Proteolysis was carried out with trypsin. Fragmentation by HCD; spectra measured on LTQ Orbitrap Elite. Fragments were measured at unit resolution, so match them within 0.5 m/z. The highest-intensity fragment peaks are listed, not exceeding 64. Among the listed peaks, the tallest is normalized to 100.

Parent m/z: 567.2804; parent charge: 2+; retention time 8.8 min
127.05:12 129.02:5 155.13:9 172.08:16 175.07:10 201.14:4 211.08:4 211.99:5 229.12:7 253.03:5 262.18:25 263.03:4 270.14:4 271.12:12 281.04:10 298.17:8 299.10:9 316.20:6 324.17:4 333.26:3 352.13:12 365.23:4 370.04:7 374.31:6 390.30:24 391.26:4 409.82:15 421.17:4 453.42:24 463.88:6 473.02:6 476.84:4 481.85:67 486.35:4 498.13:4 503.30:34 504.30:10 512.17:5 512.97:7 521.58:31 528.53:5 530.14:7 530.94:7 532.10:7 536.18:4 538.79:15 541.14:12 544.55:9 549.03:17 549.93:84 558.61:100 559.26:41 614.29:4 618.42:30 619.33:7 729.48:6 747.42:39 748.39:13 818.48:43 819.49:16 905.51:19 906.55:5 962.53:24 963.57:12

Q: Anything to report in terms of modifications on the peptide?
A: No, there is none to report.

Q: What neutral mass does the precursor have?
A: 1132.546 Da, which is the difference m/z − 1.00728 multiplied by 2.

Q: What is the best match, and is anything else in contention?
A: GNGSAEDIKSR, very high

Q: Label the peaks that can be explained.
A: 155.13 = b2-NH3+, 172.08 = b2+, 175.07 = y1+, 201.14 = a3+, 211.08 = b3-H2O+, 229.12 = b3+, 262.18 = y2+, 298.17 = b4-H2O+, 299.10 = b4-NH3+, 316.20 = b4+, 374.31 = y6++, 390.30 = y3+, 391.26 = y3+ M+1, 409.82 = y7++, 453.42 = y8++, 481.85 = y9++, 486.35 = y4-NH3+, 498.13 = b6-H2O+, 503.30 = y4+, 504.30 = y4+ M+1, 538.79 = y10++, 558.61 = precursor-H2O++, 559.26 = precursor-NH3++, 614.29 = b7-NH3+, 618.42 = y5+, 619.33 = y5+ M+1, 729.48 = y6-H2O+, 747.42 = y6+, 748.39 = y6+ M+1, 818.48 = y7+, 819.49 = y7+ M+1, 905.51 = y8+, 906.55 = y8+ M+1, 962.53 = y9+, 963.57 = y9+ M+1

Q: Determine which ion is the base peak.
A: Ion precursor-H2O++ is the peak at m/z 558.61: the whole peptide after loss of water.

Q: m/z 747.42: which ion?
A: The m/z 747.42 peak is y6+, meaning the last 6 residues (EDIKSR), charge 1+.

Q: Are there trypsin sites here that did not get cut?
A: Number missed: 1, directly after K9.

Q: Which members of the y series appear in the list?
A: y1, y2, y3, y4, y5, y6, y7, y8, y9 and y10.